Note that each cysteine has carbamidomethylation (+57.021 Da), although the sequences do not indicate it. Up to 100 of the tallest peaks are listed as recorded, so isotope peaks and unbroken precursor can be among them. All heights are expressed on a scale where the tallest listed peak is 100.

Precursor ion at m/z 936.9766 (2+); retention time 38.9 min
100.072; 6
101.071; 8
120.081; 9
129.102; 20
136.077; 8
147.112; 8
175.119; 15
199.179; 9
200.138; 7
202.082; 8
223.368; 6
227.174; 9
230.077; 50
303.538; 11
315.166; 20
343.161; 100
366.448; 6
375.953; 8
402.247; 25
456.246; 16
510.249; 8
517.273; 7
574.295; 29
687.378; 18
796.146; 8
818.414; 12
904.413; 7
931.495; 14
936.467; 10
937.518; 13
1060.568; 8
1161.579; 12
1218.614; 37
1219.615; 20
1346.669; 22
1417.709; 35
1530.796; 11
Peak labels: y1 +R at 175.119 | y3 +NL at 402.247 | y4 +D at 517.273 | y5 +G at 574.295 | y6 +I at 687.378 | y7 +M at 818.414 | y8 +L at 931.495 | y10 +TE at 1161.579 | y11 +G at 1218.614 | y12 +Q at 1346.669 | y13 +A at 1417.709 | y14 +L at 1530.796 | b2 +ND at 230.077 | b3 +L at 343.161 | b4 +L at 456.246 | b5-NH3 at 510.249 | a2 at 202.082 | a3 at 315.166 | internal LL-CO at 199.179 | internal LL at 227.174 | immonium Q at 101.071 | y11 isotope at 1219.615
Candidate peptides:
- NDLLAQGTELMIGDNLR, 99%
PTMs: none | Formula: C78H133N23O28S | Calculated mass: 1871.9411 Da | Precursor error: -1.3 ppm | Matched intensity: 78% | Bond coverage: 13 of 16 | Precursor neutral mass: 1871.939 Da

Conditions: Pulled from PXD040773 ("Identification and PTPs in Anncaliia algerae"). This one is from Anncaliia algerae. The sample: material: purified polar tubes from germinated spores; extract: sequential extract: 2.5% SDS, then 2.5% SDS with 100 mM DTT. The digesting enzyme was trypsin. The fragmentation method was HCD, and the measurements were made on Q Exactive HF.